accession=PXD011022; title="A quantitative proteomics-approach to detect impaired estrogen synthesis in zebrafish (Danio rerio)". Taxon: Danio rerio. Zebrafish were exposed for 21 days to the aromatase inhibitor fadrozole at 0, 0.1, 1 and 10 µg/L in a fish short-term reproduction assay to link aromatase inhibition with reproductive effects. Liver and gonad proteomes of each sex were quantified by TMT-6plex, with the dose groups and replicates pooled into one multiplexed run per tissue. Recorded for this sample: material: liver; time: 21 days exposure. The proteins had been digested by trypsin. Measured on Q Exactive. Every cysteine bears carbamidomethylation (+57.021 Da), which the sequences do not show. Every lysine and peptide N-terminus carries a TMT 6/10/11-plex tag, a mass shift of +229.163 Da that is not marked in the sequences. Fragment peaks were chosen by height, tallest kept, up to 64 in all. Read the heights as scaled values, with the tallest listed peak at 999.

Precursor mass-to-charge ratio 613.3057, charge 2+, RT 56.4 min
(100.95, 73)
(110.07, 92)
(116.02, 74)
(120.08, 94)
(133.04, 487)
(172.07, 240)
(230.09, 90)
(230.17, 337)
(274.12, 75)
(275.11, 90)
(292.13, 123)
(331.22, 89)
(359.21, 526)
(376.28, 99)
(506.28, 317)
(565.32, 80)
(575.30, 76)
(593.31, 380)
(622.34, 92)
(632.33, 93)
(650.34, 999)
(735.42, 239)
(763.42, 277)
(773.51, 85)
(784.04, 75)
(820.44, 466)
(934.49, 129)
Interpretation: EFSGLGNCL [0.99]
Error: -3.5 ppm
Share of listed intensity explained: 88%
Backbone bonds with an ion: 7 of 8
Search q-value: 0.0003
From protein: ADP/ATP translocase (slc25a5, Q8JHI0)
Measured neutral mass: 1224.597 Da
Termini: one end was not made by the enzyme
Identified fragments:
* 120.08 = immonium F
* 133.04 = immonium C(cam)
* 172.07 = int GN
* 230.17 = whole tag
* 274.12 = y2-18
* 292.13 = y2
* 331.22 = a1
* 359.21 = b1
* 506.28 = b2
* 565.32 = a3
* 575.30 = b3-18
* 593.31 = b3
* 622.34 = a4
* 632.33 = b4-18
* 650.34 = b4
* 735.42 = a5
* 763.42 = b5
* 820.44 = b6
* 934.49 = b7